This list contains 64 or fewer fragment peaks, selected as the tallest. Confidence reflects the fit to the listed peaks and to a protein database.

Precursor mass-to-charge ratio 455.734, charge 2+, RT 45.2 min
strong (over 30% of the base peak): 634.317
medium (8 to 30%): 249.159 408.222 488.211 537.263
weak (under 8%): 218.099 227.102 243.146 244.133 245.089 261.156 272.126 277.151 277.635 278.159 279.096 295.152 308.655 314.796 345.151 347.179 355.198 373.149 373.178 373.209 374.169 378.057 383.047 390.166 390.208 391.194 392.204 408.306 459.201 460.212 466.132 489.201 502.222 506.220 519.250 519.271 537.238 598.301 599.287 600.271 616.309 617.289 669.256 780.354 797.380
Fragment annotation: int(PE) at 227.102, y2-H2O at 243.146, a2 at 249.159, y2 at 261.156, b2 at 277.151, y5-H2O^2+ at 308.655, int(PEF) at 374.169, int(YPE) at 390.166, y3-NH3 at 391.194, y3 at 408.222, int(PEFN) at 488.211, y4-H2O at 519.250, y4 at 537.263, y5-H2O at 616.309, y5-NH3 at 617.289, y5 at 634.317, y6-NH3 at 780.354, y6 at 797.380
Suggested sequence: LYPEFNK [0.99]
Mods: none
Formula: C44H63N9O12
Monoisotopic mass: 909.4596 Da
Cleavages seen: 5 of 6
Order not shown by the fragments: N6-K7

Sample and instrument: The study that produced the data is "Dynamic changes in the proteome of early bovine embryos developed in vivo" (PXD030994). The sample derives from Bos taurus. Embryo pools lysed, reduced, alkylated and Trypsin/LysC digested with PreOmics iST kit; one embryo-equivalent (~300 ng) on Aurora C18 nanoLC column, 120 min gradient, timsTOF Pro DDA-PASEF; spectral counting quantification. Recorded for this sample: strain: Holstein (donor dams); material: pooled embryos; setting: developed in vivo; time: blastocyst. Digestion was done with trypsin. Instrument: timsTOF Pro.